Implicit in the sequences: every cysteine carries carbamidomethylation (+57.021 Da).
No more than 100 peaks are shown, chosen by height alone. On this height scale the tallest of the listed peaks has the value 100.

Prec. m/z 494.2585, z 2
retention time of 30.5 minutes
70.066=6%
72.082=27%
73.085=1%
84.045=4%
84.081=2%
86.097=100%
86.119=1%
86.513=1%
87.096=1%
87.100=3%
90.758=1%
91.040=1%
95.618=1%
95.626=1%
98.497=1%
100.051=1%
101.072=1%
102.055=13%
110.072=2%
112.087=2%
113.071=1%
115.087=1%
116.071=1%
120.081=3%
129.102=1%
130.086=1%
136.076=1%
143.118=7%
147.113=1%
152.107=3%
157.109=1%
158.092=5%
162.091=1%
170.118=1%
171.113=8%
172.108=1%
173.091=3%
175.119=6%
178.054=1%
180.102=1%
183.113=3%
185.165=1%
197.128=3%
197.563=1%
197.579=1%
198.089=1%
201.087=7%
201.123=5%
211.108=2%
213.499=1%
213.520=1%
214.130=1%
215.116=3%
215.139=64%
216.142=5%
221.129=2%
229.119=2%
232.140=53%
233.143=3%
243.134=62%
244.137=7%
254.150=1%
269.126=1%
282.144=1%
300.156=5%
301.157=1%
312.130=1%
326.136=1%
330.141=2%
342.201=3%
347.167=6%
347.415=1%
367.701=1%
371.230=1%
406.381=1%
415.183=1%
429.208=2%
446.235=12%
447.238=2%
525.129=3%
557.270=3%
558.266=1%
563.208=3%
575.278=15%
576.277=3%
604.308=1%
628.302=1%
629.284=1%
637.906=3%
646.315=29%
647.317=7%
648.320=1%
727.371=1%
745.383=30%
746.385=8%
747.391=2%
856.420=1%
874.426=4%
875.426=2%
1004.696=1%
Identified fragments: 147.113: y1, 646.315: y5, 745.383: y6, 874.426: y7, 243.134: b2, 342.201: b3, 129.102: y1-H2O, 130.086: y1-NH3, 628.302: y5-H2O, 629.284: y5-NH3, 856.420: y7-H2O, 215.139: a2, 201.123: internal-EV-CO, 211.108: internal-EV-H2O, 229.119: internal-EV, 72.082: imm(V), 84.045: imm(E-H2O), 84.081: imm(K-NH3), 86.097: imm(L/I), 101.072: imm(Q), 102.055: imm(E), 73.085: imm(V) M+1, 216.142: a2 M+1, 244.137: b2 M+1, 647.317: y5 M+1, 648.320: y5 M+2, 746.385: y6 M+1, 747.391: y6 M+2, 875.426: y7 M+1
Putative peptide: LEVEQQNK [90%]
Theoretical neutral mass: 986.5033 Da | Precursor error: -0.8 ppm | From protein: Unconventional myosin-XVIIIa (MYO18A, Q92614)

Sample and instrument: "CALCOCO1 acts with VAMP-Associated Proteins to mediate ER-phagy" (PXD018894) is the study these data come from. Sample: Homo sapiens. Sample details: strain: Flp-In T-REx HEK293; material: cell lysate; genotype: stable expression of EGFP-CALCOCO1; treatment: bait: EGFP-CALCOCO1; extract: GFP immunoprecipitate. The digest was prepared with trypsin. The measurements used Q Exactive as the mass spectrometer and HCD for fragmentation.